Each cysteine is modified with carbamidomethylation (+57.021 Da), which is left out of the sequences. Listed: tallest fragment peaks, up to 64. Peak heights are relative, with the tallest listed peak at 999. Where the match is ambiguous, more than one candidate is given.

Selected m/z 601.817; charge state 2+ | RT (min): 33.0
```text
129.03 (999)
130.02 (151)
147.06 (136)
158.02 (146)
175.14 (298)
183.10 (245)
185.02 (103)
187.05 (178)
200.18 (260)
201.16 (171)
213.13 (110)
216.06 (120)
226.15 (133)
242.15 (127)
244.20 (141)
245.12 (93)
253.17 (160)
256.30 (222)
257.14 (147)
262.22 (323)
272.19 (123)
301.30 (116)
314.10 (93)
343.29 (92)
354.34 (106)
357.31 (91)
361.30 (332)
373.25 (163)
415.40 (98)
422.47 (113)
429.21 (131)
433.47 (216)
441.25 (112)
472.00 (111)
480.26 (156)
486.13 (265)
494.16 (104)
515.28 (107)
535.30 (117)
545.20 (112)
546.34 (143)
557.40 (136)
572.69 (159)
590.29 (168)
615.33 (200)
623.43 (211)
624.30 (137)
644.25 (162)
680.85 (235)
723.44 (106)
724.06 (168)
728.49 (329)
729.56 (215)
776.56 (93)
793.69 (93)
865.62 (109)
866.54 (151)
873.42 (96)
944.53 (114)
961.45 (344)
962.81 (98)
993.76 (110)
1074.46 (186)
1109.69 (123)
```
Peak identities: 147.06 -> y1, 262.22 -> y2, 361.30 -> y3, 961.45 -> y9, 1074.46 -> y10, 242.15 -> b2, 357.31 -> b3, 129.03 -> y1-H2O, 244.20 -> y2-H2O
Proposed sequence: KLDAADLDVDK 99%
Mods: none | Theoretical neutral mass: 1201.6190 Da | Protein match: Phosphoenolpyruvate carboxylase (ppc, A0QWX4) | Location: 134-144 | Species: Mycolicibacterium smegmatis | Neutral mass: 1201.619 Da | Residues the ladder does not order: A4-D8

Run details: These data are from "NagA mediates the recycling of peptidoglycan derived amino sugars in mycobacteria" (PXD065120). Origin (species): Mycolicibacterium smegmatis. Conditions of this sample: material: whole cells; medium: Middlebrook 7H9; time: mid-exponential phase (OD600 0.8); genotype: wild type. Digestion of the proteins employed trypsin. Spectra from Orbitrap Fusion. MS2 resolution: low (0.5 m/z tolerance).